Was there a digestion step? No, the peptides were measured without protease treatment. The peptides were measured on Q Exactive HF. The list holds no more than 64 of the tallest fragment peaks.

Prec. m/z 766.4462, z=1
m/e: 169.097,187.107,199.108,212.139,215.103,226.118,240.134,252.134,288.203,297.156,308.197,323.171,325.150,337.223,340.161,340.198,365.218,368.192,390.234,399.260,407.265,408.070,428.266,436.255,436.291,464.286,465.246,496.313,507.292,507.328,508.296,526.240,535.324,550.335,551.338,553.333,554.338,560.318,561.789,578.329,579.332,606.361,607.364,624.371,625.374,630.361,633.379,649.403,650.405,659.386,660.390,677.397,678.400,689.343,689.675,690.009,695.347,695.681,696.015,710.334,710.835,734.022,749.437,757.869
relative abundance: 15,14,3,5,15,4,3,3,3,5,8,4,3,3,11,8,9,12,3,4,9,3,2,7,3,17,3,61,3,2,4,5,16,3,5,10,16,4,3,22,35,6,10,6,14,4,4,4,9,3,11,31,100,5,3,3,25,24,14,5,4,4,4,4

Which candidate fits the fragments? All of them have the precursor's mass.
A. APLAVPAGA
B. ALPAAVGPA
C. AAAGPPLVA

C, that is, AAAGPPLVA.

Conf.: confident, 99%
Ion assignments: 226.12 -> int AGP, 252.13 -> int GPP, 297.16 -> int AAGP, 308.20 -> int PPL, 323.17 -> int AGPP, 340.20 -> a5, 365.22 -> int GPPL, 368.19 -> b5, 399.26 -> y4, 407.27 -> int PPLV, 465.25 -> b6, 496.31 -> y5, 550.34 -> a7, 553.33 -> y6, 560.32 -> b7-H2O, 578.33 -> b7, 624.37 -> y7, 649.40 -> a8, 659.39 -> b8-H2O, 677.40 -> b8